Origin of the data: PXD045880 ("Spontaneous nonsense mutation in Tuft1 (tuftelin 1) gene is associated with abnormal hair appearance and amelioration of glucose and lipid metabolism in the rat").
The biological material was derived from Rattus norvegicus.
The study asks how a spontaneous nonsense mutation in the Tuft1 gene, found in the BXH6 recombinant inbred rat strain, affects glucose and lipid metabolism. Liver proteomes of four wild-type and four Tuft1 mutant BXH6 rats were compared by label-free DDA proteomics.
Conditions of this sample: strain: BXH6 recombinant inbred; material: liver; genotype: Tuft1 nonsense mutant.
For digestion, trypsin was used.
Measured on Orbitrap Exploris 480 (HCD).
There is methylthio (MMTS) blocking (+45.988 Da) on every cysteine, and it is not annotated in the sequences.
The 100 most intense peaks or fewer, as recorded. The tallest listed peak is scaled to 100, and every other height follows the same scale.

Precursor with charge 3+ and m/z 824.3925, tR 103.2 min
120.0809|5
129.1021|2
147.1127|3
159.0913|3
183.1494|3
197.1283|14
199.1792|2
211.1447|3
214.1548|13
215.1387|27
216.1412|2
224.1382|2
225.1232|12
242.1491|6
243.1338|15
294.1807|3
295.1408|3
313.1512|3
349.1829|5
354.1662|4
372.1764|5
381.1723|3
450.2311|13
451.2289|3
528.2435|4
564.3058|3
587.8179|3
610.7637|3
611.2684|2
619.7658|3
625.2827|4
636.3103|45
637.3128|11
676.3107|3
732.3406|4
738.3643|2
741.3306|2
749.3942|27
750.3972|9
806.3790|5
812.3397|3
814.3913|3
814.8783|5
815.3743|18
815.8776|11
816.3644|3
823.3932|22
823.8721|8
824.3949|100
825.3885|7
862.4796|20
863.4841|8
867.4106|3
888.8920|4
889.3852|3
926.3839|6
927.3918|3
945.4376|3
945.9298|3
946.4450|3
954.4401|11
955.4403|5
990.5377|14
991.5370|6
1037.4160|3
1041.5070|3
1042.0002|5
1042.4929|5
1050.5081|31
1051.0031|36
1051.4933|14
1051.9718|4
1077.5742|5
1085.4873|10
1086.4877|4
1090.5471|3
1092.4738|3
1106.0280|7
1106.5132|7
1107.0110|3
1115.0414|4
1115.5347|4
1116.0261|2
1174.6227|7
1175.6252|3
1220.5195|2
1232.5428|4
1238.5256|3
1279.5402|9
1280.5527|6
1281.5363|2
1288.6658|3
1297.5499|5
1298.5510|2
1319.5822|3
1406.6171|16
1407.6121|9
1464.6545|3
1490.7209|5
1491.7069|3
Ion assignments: 349.1829: y3 +SSR; 450.2311: y4 +T; 636.3103: y5 +W; 749.3942: y6 +I; 862.4796: y7 +L; 990.5377: y8 +Q; 1077.5742: y9 +S; 1174.6227: y10 +P; 587.8179: y10^2+; 1288.6658: y11 +N; 1490.7209: y13 +SD; 814.3913: y14^2+ +H; 888.8920: y15^2+ +C; 945.4376: y16^2+ +L; 1050.5081: y18^2+ +PL; 243.1338: b2 +EL; 372.1764: b3 +E; 1297.5499: b11; 741.3306: b13^2+ +PS; 1041.5070: y18-18^2+; 1042.0002: y18-17^2+; 1106.0280: y19-18^2+; 1106.5132: y19-17^2+; 225.1232: b2-18; 354.1662: b3-18; 564.3058: b5-18; 1279.5402: b11-18; 215.1387: a2; 824.3949: p^3+; 183.1494: int(PL-28); 211.1447: int(PL); 214.1548: int(QL-28); 242.1491: int(QL); 295.1408: int(PSQ-18); 313.1512: int(PSQ); 159.0913: immonium W; 216.1412: a2 iso1; 637.3128: y5 iso1; 750.3972: y6 iso1; 863.4841: y7 iso1; 991.5370: y8 iso1; 1042.4929: y18-17^2+ iso1; 1051.0031: y18^2+ iso1; 1107.0110: y19-17^2+ iso1; 1175.6252: y10 iso1; 1280.5527: b11-18 iso1; 1298.5510: b11 iso1
Proposed sequence: ELEPLLCHSDNPSQLIWTSSR (0.99)
PTMs: only the fixed ones; Formula: C106H167N29O35S2; Theoretical neutral mass: 2470.1621 Da; Backbone bonds with an ion: 15 of 20; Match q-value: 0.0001; Source protein: 3-keto-steroid reductase/17-beta-hydroxysteroid dehydrogenase 7 (Hsd17b7, Q62904); Location: 152-172; Precursor neutral mass: 2470.156 Da